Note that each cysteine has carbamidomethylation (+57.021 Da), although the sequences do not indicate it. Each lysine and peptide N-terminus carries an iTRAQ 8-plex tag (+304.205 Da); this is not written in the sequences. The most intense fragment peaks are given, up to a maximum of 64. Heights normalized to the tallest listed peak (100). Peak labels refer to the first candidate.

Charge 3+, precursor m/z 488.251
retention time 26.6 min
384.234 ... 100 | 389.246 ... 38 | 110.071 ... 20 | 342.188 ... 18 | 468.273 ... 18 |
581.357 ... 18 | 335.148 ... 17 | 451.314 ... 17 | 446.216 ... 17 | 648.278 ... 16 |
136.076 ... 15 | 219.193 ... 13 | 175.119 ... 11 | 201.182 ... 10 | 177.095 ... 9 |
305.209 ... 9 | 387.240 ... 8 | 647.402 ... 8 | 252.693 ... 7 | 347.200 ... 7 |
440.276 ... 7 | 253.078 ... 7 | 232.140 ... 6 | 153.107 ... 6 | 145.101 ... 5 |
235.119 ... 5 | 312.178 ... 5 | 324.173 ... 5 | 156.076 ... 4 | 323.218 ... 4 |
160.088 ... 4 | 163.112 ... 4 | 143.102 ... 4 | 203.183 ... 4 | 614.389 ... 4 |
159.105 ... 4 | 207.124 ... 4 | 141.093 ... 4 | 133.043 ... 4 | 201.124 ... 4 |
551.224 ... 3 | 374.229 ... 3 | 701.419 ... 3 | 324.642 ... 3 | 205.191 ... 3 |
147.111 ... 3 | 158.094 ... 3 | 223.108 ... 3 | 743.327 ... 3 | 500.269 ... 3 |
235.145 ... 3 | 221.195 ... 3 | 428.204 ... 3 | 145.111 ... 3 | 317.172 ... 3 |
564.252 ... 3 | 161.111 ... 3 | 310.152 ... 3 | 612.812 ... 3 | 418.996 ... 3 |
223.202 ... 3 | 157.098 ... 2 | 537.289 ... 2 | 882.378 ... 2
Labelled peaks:
mz,ion
110.07,immonium H
468.27,b1
581.36,b2
335.15,y2
648.28,y5
136.08,immonium Y
175.12,y1
440.28,a1
133.04,immonium C(cam)
551.22,y4
324.64,y5++
158.09,y1-NH3
882.38,y7
Proposed peptides:
1. YLPHPTDCR 0.99
Cleavages seen: 6 of 8; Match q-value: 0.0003; Protein's organism: Penaeus vannamei; Neutral mass: 1461.731 Da; Order not shown by the fragments: P3-H4, T6-D7

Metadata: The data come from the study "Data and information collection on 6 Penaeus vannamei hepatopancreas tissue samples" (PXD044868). Sample species: Penaeus vannamei. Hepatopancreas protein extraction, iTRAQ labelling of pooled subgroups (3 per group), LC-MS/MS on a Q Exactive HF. Experimental condition: material: hepatopancreas; treatment: white spot syndrome virus infection; time: 12 h post infection. The digesting enzyme was trypsin. The mass spectrometer used for acquisition was Q Exactive HF.